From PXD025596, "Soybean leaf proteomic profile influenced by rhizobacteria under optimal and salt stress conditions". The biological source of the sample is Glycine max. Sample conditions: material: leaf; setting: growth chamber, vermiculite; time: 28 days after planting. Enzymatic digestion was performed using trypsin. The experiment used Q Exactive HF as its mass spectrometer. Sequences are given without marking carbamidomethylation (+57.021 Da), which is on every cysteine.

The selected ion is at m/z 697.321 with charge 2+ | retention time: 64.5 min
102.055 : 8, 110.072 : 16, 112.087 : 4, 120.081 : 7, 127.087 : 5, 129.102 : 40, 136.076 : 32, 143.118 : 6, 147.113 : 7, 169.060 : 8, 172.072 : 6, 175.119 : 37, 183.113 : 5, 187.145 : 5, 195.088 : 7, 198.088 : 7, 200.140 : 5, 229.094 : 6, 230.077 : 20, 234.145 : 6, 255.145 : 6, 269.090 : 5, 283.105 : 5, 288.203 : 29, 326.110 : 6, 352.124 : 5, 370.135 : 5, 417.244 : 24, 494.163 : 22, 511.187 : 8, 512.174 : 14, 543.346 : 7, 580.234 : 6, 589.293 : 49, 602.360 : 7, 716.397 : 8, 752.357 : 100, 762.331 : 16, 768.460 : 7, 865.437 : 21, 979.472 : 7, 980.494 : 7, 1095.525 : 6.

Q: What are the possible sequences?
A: EGGGNNIYGDELR (prob. 99%)

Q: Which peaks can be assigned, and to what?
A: 175.119: y1, 288.203: y2, 417.244: y3, 589.293: y5, 752.357: y6, 865.437: y7, 979.472: y8, 169.060: b2-H2O, 283.105: b4-H2O, 511.187: b6-H2O, 512.174: b6-NH3, 102.055: a1, 172.072: internal-GN, 229.094: internal-NN, 112.087: imm. R-NH3, 136.076: imm. Y

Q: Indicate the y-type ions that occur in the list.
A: y1, y2, y3, y5, y6, y7 and y8.